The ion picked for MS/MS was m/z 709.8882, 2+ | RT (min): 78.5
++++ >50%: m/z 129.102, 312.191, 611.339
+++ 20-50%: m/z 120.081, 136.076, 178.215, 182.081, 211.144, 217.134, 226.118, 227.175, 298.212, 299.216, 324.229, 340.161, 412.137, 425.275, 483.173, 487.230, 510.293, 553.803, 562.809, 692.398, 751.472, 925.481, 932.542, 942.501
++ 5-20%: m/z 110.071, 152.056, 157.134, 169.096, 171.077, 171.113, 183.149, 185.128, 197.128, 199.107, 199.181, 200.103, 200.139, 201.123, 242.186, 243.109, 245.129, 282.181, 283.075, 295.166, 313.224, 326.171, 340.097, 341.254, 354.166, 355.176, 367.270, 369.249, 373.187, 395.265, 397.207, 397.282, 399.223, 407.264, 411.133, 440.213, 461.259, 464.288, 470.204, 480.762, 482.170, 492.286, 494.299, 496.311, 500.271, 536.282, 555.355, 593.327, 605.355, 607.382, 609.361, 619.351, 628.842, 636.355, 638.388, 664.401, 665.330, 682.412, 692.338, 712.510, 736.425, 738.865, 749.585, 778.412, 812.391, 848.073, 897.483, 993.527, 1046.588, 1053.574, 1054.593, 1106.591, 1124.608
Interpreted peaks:
imm(F)	120.081
b10++	562.809
y8+	932.542
b8+	925.481
b10-H2O++	553.803
y1+	182.081
b4+	487.230
PQN internal	340.161
a2+	217.134
imm(Y)	136.076
b7+	812.391
PVELKA internal	638.388
y5+	607.382
LKA internal	313.224
y9+	1046.588
y11++	636.355
PVE internal	326.171
b4-NH3+	470.204
b9+	1053.574
b10+	1124.608
b2+	245.129
b3-H2O+	355.176
b3+	373.187
y4+	494.299
y6+	736.425
b10-H2O+	1106.591
b11++	619.351
PQNPV internal	536.282
a8+	897.483
PQNPVE internal	665.330
y2+	295.166
NPVE internal	440.213
Call: FPQNPVELKALY, probability 0.99
Error: +0.9 ppm
Explained intensity: 31%
Cleavages seen: 10 of 11
Protein's organism: Homo sapiens
Precursor neutral mass: 1417.762 Da

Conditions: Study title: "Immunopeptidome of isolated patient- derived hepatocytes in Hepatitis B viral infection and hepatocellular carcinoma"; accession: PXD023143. The sample was prepared from Homo sapiens. The sample: extract: HLA-I bound peptides (immunoprecipitation). These peptides were analyzed without prior protease digestion. The instrument was Orbitrap Fusion Lumos, and the fragmentation method was HCD.